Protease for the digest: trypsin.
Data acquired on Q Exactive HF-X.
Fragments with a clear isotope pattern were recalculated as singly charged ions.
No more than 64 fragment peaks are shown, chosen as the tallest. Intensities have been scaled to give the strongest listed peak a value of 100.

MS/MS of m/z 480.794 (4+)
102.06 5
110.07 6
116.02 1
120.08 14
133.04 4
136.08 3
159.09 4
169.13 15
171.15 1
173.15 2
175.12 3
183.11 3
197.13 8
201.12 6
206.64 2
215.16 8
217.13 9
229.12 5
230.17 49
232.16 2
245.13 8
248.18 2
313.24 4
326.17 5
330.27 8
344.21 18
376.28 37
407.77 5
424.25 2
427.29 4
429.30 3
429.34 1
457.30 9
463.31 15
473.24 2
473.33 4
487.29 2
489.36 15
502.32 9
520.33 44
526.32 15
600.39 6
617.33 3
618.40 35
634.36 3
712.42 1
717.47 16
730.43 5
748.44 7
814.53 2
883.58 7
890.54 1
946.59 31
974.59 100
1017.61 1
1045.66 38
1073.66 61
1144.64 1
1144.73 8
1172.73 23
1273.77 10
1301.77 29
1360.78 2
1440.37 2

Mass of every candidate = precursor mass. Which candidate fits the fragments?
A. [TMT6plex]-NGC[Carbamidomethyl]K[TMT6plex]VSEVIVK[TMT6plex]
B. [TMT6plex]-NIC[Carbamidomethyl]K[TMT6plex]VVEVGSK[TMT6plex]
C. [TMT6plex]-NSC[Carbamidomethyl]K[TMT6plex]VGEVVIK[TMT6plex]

Answer: B, [TMT6plex]-NIC[Carbamidomethyl]K[TMT6plex]VVEVGSK[TMT6plex]. Matched ions (b and y): 5 for A, 13 for B and 5 for C.

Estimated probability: 99%
Annotation: 974.59 -> b4 | 1073.66 -> b5 | 230.17 -> intact tag | 520.33 -> y3 | 1045.66 -> a5 | 376.28 -> y1 | 946.59 -> a4 | 1301.77 -> b7 | 1172.73 -> b6 | 344.21 -> b1 | 526.32 -> y10 3+ | 463.31 -> y2 | 1273.77 -> a7 | 502.32 -> y3-H2O | 457.30 -> b2 | 1144.73 -> a6 | 748.44 -> y5 | 201.12 -> VE-CO internal | 229.12 -> VE internal | 102.06 -> Imm-E | 730.43 -> y5-H2O | 133.04 -> Imm-C(cam) | 617.33 -> b3 | 429.30 -> a2 | 232.16 -> y2 2+